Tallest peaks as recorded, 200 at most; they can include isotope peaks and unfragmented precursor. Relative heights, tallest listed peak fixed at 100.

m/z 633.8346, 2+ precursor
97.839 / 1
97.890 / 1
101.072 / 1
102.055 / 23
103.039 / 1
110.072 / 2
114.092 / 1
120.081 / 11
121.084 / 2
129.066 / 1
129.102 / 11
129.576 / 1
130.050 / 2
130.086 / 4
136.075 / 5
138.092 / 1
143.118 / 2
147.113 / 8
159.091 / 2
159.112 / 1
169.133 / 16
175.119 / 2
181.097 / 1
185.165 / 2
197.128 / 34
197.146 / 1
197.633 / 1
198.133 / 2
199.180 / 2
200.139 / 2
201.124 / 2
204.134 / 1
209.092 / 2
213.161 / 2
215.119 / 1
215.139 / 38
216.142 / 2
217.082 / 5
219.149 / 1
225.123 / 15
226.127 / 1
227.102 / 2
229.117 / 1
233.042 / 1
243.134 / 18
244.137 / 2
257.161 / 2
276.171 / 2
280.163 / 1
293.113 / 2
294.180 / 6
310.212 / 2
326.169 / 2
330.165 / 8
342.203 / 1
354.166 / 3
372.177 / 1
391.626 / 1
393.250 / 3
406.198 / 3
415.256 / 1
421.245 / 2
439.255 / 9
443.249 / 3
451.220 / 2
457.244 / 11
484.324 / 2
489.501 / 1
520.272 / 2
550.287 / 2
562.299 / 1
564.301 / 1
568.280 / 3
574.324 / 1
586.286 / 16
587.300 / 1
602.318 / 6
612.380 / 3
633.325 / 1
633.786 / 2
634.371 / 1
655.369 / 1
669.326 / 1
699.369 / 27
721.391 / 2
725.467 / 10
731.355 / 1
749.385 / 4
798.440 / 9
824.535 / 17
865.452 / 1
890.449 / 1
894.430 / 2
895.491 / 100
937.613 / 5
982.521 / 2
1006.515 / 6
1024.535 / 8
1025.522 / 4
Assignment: ELEPVIEYFK - high, 99%
Formula: C61H91N11O18
Explained intensity: 78%
Cleavages seen: 8 of 9
Observed mass: 1265.655 Da
Residues whose order the peaks leave open: E1-L2
Peak identities:
mz,ion
102.055,a1
120.081,F immonium
121.084,F immonium 13C
129.102,y1-H2O
130.086,y1-NH3
136.075,Y immonium
147.113,y1
169.133,internal PV-CO
185.165,internal VI-CO
197.128,internal PV
198.133,internal PV 13C
209.092,internal EP-H2O
213.161,internal VI
215.139,a2
216.142,a2 13C
225.123,b2-H2O
226.127,b2-H2O 13C
227.102,internal EP
243.134,b2
244.137,b2 13C
276.171,y2-H2O
293.113,internal EY
294.180,y2
310.212,internal PVI
326.169,internal EPV
342.203,internal VIE
354.166,b3-H2O
372.177,b3
406.198,internal IEY
439.255,internal LEPV
451.220,b4-H2O
457.244,y3
550.287,b5-H2O
568.280,y4-H2O
586.286,y4
602.318,internal PVIEY
699.369,y5
749.385,internal PVIEYF
798.440,y6
895.491,y7
1006.515,y8-H2O
1024.535,y8

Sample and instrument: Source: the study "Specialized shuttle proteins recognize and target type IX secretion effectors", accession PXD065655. Sample origin: Flavobacterium johnsoniae. Sample details: strain: CJ1827 (streptomycin-resistant derivative of ATCC 17061); material: cell lysate; medium: Casitone Yeast Extract (CYE); extract: anti-GFP co-immunoprecipitation after DSSO cross-linking. The peptides come from proteins digested with trypsin. Measurements were performed with Q Exactive Plus as the instrument. Processing: isotope clusters collapsed and converted to charge 1; other peaks left as measured.